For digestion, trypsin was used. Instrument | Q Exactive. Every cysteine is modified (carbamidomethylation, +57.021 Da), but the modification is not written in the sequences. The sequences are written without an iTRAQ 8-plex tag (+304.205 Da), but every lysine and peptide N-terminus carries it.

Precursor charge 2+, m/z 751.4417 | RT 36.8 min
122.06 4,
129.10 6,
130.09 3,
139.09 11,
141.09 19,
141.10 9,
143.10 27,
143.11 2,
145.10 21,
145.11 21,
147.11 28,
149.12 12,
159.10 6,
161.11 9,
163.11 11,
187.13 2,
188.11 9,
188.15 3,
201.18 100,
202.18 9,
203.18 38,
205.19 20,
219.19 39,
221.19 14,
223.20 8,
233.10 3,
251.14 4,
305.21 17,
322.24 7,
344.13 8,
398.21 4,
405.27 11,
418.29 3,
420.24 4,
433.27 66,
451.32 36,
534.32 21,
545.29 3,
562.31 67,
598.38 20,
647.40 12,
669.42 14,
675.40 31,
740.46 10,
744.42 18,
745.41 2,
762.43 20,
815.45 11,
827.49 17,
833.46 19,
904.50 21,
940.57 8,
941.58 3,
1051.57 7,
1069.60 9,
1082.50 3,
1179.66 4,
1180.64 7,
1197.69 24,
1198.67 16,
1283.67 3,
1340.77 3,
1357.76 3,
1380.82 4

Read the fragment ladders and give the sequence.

The precursor sits at m/z 751.4417 with charge 2+, so the neutral mass is 1500.869 Da.

y series, read from the C-terminus, beginning at water plus a proton (19.018):
y1 451.32: +432.30 = K(+304.21)
y2 598.38: +147.06 = F
y3 669.42: +71.04 = A
y4 740.46: +71.04 = A
y5 827.49: +87.03 = S
y6 940.57: +113.08 = L/I
Step from the last y ion to MH+: 561.31 = perhaps A + W, or C(+57.02) + P, or E + Q, after taking off the terminal +304.21 (order unknown)

The b ladder begins at 1.007 (a proton) and is read from the N-terminus:
b1 433.27: +432.26 = Q with the terminal +304.21
b2 562.31: +129.04 = E
b3 675.40: +113.09 = L/I
b4 762.43: +87.03 = S
b5 833.46: +71.03 = A
b6 904.50: +71.04 = A
b7 1051.57: +147.07 = F
What is left from the last b ion to MH+ less water: 432.30 = K(+304.21)

Spectrum assigned to QEISAAFK (calc. 1500.876 Da). Telling L from I takes more than these masses.

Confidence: 99%
Assigned peaks: 562.31: b2 | 433.27: b1 | 451.32: y1 | 675.40: b3 | 904.50: b6 | 534.32: a2 | 762.43: b4 | 598.38: y2 | 833.46: b5 | 744.42: b4-H2O | 305.21: tag ion | 827.49: y5 | 669.42: y3 | 647.40: a3 | 815.45: b5-H2O | 405.27: a1 | 740.46: y4 | 940.57: y6 | 1051.57: b7 | 545.29: b2-NH3